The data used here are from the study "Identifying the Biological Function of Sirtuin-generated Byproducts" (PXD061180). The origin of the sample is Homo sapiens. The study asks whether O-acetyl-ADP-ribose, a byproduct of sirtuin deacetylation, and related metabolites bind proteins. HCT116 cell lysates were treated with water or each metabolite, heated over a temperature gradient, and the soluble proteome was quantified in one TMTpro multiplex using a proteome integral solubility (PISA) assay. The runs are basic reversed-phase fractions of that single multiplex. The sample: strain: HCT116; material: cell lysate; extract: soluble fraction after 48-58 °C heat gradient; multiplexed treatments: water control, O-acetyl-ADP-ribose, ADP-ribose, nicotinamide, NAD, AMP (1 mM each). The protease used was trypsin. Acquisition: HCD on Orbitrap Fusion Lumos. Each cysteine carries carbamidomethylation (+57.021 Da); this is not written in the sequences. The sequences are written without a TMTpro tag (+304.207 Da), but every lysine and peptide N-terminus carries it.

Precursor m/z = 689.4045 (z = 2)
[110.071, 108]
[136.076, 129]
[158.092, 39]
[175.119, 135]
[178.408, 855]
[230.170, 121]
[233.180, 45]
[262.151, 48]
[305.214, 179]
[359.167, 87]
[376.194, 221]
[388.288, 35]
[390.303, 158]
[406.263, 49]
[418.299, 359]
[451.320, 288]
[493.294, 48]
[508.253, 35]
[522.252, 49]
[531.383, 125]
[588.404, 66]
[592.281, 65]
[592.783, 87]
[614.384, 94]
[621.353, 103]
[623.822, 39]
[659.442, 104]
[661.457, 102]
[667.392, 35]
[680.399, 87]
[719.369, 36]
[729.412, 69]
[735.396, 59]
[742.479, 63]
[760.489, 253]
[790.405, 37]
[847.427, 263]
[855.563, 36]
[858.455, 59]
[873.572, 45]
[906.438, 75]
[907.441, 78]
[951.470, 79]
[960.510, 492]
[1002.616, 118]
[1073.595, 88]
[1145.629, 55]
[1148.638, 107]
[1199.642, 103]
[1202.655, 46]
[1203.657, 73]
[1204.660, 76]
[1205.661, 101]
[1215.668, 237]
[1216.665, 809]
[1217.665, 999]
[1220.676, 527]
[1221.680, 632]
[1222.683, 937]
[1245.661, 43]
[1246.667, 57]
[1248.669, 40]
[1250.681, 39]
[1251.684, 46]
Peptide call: ILGATIENSR
How sure: 99%
Other candidates: none
Mods: only the fixed ones; Chemical formula: C53[13C]7H105N15[15N]2O19; Theoretical neutral mass: 1376.7948 Da; Share of listed intensity explained: 28%; Measured neutral mass: 1376.794 Da; Order not fixed by the main ion series: none
Fragment assignments:
[110.071, 108] (?)
[136.076, 129] (?)
[158.092, 39] (y1-NH3)
[175.119, 135] (y1)
[178.408, 855] (?)
[230.170, 121] (?)
[233.180, 45] (?)
[262.151, 48] (y2)
[305.214, 179] (cleaved tag)
[359.167, 87] (y3-NH3)
[376.194, 221] (y3)
[388.288, 35] (?)
[390.303, 158] (a1)
[406.263, 49] (?)
[418.299, 359] (b1)
[451.320, 288] (?)
[493.294, 48] (?)
[508.253, 35] (?)
[522.252, 49] (?)
[531.383, 125] (b2)
[588.404, 66] (b3)
[592.281, 65] (?)
[592.783, 87] (?)
[614.384, 94] (?)
[621.353, 103] (?)
[623.822, 39] (?)
[659.442, 104] (b4)
[661.457, 102] (?)
[667.392, 35] (?)
[680.399, 87] (precursor-H2O++)
[719.369, 36] (y6)
[729.412, 69] (?)
[735.396, 59] (?)
[742.479, 63] (b5-H2O)
[760.489, 253] (b5)
[790.405, 37] (y7)
[847.427, 263] (y8)
[855.563, 36] (b6-H2O)
[858.455, 59] (?)
[873.572, 45] (b6)
[906.438, 75] (?)
[907.441, 78] (?)
[951.470, 79] (?)
[960.510, 492] (y9)
[1002.616, 118] (b7)
[1073.595, 88] (?)
[1145.629, 55] (?)
[1148.638, 107] (?)
[1199.642, 103] (?)
[1202.655, 46] (?)
[1203.657, 73] (?)
[1204.660, 76] (?)
[1205.661, 101] (?)
[1215.668, 237] (?)
[1216.665, 809] (?)
[1217.665, 999] (?)
[1220.676, 527] (?)
[1221.680, 632] (?)
[1222.683, 937] (?)
[1245.661, 43] (?)
[1246.667, 57] (?)
[1248.669, 40] (?)
[1250.681, 39] (?)
[1251.684, 46] (?)